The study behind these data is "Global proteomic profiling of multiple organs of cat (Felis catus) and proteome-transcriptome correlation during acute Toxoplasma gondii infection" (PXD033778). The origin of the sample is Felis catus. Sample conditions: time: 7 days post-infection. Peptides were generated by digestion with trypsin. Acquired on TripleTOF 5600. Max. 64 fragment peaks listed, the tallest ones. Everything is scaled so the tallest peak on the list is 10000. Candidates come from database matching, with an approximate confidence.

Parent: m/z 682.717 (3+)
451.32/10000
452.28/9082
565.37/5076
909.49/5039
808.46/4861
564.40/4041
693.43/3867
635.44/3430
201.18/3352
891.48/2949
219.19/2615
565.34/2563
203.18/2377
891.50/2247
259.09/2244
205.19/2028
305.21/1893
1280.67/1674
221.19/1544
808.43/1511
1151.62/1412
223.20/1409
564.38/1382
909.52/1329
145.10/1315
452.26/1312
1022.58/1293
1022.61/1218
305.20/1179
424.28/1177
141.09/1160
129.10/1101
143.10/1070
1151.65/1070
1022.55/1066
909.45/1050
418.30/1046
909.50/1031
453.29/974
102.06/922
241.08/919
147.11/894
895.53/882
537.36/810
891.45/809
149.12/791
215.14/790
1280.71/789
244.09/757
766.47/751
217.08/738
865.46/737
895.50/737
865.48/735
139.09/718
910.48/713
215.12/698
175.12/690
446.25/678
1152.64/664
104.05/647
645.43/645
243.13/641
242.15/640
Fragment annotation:
451.32,y1 +K(itraq8)
564.40,y2 +L
635.44,y3 +A
766.47,y4 +M
895.53,y5 +E
452.28,b1 +(itraq8)-F
565.37,b2 +L
693.43,b3 +Q
808.46,b4 +D
909.50,b5 +T
1022.58,b6 +I
1151.62,b7 +E
1280.67,b8 +E
891.48,b5-H2O
424.28,a1
537.36,a2
215.14,internal-TI
217.08,internal-DT
241.08,internal-EE-H2O
242.15,internal-LQ
243.13,internal-IE
244.09,internal-QD
259.09,internal-EE
102.06,imm E
104.05,imm M
305.21,cleaved tag
Rank 1: (itraq8)-FLQDTIEEMALK(itraq8)
Assignment confidence: 99%
Other contenders: -
Formula: C78[13C]14H152N20[15N]2O27S
Share of listed intensity explained: 55%
From protein: Mitochondrial proton/calcium exchanger protein (LETM1, A0ABI7YK53)
Taxon: Felis catus
Measured neutral mass: 2045.129 Da
Residues whose order the peaks leave open: none